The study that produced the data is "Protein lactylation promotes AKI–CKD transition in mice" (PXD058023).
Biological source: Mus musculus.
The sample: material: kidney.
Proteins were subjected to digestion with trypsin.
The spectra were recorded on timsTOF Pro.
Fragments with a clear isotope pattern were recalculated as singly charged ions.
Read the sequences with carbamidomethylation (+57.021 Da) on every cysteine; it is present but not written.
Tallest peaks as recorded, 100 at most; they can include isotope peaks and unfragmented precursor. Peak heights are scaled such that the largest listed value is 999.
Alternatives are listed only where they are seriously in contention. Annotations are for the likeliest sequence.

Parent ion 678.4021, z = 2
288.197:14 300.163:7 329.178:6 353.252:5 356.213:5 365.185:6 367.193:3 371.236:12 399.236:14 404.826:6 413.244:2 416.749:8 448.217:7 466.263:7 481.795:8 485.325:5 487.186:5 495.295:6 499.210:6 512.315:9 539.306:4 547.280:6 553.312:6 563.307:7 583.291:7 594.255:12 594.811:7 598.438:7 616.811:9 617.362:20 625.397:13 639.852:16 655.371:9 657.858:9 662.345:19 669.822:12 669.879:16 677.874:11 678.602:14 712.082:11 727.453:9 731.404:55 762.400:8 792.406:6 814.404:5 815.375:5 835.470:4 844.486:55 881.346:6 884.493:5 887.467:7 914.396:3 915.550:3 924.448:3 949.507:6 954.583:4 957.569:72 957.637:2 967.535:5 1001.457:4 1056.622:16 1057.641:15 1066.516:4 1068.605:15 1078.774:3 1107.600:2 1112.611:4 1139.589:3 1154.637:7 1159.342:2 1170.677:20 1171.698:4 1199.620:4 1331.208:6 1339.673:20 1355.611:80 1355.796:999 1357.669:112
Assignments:
mz,ion
1355.796,precursor
957.569,y7
731.404,y5
844.486,y6
1170.677,y9
617.362,y4
1056.622,y8
669.879,precursor-NH3++
1068.605,b9
399.236,b4
288.197,y2
625.397,b6
512.315,b5
300.163,b3
495.295,b5-NH3
Putative peptide: GKNVLINK(+86.04)DIR
Assignment confidence: 90%
Alternative assignments: n/a
Modified residues: hydroxyisobutyrylation on K8; Chemical formula: C59H106N18O18; Monoisotopic mass: 1354.7932 Da; Error: -2.7 ppm; Intensity explained: 69%; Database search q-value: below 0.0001; Organism: Mus musculus; Observed mass: 1354.790 Da